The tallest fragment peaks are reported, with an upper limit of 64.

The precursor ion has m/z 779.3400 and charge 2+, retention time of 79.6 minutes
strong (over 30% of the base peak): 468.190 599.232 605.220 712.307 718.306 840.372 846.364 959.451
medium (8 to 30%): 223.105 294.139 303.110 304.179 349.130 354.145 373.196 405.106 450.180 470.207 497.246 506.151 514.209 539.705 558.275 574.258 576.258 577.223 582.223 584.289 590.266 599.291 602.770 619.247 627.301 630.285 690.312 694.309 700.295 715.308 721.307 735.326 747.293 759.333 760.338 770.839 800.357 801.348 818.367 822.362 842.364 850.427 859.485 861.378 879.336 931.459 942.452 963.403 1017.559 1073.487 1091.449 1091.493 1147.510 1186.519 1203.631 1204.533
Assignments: 223.105 is y2 +GF | 354.145 is y3 +M | 468.190 is y5 +GG | 599.232 is y6 +M | 712.307 is y7 +I | 840.372 is y8 +Q | 605.220 is b5 | 718.306 is b6 +I | 846.364 is b7 +Q | 959.451 is b8 +I | 1147.510 is b10 +MG | 1204.533 is b11 +G | 700.295 is b6-H2O | 1186.519 is b11-H2O | 577.223 is a5 | 690.312 is a6 | 818.367 is a7 | 931.459 is a8 | 303.110 is GGMG internal | 405.106 is DEC[Carbamidomethyl] internal | 506.151 is TDEC[Carbamidomethyl] internal
Peptide call: VTDEC[Carbamidomethyl]IQIMGGMGF (confidence 99%)
PTMs: carbamidomethylation on C5; Formula: C65H104N16O22S3; Monoisotopic mass: 1556.6673 Da; Precursor mass error: -1.2 ppm; Source protein: Very long-chain specific acyl-CoA dehydrogenase, mitochondrial (ACADVL, P49748); Protein positions: 429-442; Species: Homo sapiens; Observed mass: 1556.665 Da; Termini: one end was not made by the enzyme

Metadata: Biological source: Homo sapiens. The sample: material: esophagogastric junction tissue. Proteolysis was carried out with trypsin. Data acquired on autoflex.